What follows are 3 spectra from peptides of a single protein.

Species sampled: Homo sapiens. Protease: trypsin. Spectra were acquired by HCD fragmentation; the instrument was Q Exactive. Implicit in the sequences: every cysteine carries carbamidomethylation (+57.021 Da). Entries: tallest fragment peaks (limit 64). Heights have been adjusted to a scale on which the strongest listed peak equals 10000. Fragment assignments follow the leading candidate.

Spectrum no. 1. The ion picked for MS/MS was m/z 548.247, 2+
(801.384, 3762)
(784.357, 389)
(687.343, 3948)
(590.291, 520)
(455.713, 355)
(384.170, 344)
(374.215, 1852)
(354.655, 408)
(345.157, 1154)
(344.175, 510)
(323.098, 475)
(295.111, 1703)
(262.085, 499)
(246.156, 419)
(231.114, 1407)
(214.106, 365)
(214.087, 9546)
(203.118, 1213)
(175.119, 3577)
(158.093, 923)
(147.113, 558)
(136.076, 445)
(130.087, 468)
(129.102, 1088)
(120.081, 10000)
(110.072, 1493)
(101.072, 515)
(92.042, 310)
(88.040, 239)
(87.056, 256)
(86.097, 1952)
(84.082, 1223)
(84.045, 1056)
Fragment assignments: 175.119 -> y1, 246.156 -> y2, 374.215 -> y3, 590.291 -> y5, 687.343 -> y6, 344.175 -> y6(2+), 801.384 -> y7, 295.111 -> b2, 158.093 -> y1-NH3, 784.357 -> y7-NH3, 231.114 -> b2-CH4SO, 345.157 -> b3-CH4SO, 262.085 -> int M(+15.99)N, 84.045 -> imm. Q-NH3, 87.056 -> imm. N, 88.040 -> imm. D, 101.072 -> imm. Q, 120.081 -> imm. F
Call: FM(+15.99)NPTDQAR
Confidence in the match: very high

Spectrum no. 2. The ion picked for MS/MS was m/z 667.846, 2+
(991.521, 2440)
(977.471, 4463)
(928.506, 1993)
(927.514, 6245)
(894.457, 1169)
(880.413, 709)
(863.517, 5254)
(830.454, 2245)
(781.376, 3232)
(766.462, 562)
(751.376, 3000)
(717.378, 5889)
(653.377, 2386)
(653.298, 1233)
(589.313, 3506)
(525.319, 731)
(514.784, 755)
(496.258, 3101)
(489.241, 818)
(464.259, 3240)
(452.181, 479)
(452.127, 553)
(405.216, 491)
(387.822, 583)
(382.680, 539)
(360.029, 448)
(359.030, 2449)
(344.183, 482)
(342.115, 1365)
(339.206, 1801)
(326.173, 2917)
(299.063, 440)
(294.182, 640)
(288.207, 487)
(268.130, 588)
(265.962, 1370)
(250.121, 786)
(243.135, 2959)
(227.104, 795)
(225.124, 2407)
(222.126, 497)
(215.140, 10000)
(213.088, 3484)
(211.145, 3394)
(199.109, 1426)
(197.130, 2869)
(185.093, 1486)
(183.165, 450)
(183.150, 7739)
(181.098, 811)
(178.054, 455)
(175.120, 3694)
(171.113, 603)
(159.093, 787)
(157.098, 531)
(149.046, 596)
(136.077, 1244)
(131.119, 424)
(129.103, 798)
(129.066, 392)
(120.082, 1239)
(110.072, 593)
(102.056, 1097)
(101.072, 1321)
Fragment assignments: 175.120 -> y1, 288.207 -> y2, 781.376 -> y6, 894.457 -> y7, 991.521 -> y8, 496.258 -> y8(2+), 243.135 -> b2, 344.183 -> b3, 589.313 -> y5-CH4SO, 717.378 -> y6-CH4SO, 382.680 -> y6-NH3(2+), 830.454 -> y7-CH4SO, 927.514 -> y8-CH4SO, 464.259 -> y8-CH4SO(2+), 225.124 -> b2-H2O, 326.173 -> b3-H2O, 102.056 -> a1, 215.140 -> a2, 339.206 -> int PLQ, 101.072 -> imm. Q
Call: ELTPLQAM(+15.99)M(+15.99)LR
Confidence in the match: very high

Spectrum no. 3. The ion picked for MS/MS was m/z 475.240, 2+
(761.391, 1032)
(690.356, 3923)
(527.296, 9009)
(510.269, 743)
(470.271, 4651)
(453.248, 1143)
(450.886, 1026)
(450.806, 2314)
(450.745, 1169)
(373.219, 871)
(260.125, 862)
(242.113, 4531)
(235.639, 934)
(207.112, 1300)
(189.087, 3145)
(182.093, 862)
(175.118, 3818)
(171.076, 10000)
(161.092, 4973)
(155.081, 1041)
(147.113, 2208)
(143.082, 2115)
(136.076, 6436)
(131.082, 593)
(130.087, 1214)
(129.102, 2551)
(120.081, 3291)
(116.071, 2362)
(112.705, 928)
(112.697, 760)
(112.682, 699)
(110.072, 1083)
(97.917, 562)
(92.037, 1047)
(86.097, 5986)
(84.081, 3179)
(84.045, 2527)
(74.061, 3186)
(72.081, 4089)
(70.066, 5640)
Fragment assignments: 175.118 -> y1, 373.219 -> y3, 470.271 -> y4, 235.639 -> y4(2+), 527.296 -> y5, 690.356 -> y6, 761.391 -> y7, 189.087 -> b2, 260.125 -> b3, 453.248 -> y4-NH3, 510.269 -> y5-NH3, 171.076 -> b2-H2O, 242.113 -> b3-H2O, 74.061 -> a1, 161.092 -> a2, 155.081 -> int GP, 70.066 -> imm. P, 136.076 -> imm. Y
Call: TSAYGPPTR
Confidence in the match: very high

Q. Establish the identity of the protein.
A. WW domain-binding protein 11 (WBP11, Q9Y2W2).

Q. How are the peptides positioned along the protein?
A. FMNPTDQAR (14-22), TSAYGPPTR (170-178), ELTPLQAMMLR (326-336).

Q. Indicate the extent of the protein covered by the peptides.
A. 29 out of 641 residues (5%).